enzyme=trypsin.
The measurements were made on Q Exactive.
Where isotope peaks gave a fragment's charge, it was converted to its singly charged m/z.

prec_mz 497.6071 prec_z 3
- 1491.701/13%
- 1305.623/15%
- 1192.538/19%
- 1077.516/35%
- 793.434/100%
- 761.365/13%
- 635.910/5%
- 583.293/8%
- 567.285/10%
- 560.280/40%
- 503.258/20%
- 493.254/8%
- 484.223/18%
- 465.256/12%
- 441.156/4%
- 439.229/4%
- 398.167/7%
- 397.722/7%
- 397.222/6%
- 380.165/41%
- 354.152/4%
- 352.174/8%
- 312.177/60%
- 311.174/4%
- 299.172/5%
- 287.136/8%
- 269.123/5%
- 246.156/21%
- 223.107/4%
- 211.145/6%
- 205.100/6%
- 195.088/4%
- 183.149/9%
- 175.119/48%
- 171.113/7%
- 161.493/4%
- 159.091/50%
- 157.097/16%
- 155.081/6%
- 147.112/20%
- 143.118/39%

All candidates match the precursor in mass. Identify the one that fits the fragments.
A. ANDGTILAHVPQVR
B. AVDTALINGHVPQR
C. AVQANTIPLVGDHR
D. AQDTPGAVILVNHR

Best fit: C
Count of matched b and y ions: 1 for A, 2 for B, 8 for C and 2 for D.

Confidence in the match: 0.99
Annotated peaks: y1 175.119, y2 312.177, y4 484.223, y5 583.293, y7 793.434, y7^2 397.222, b2 171.113, b3 299.172, y3-H2O^2 205.100, b6-H2O 567.285, a2 143.118, internal VG 157.097, internal IP-CO 183.149, internal IP 211.145, internal ANT-H2O 269.123, internal ANT 287.136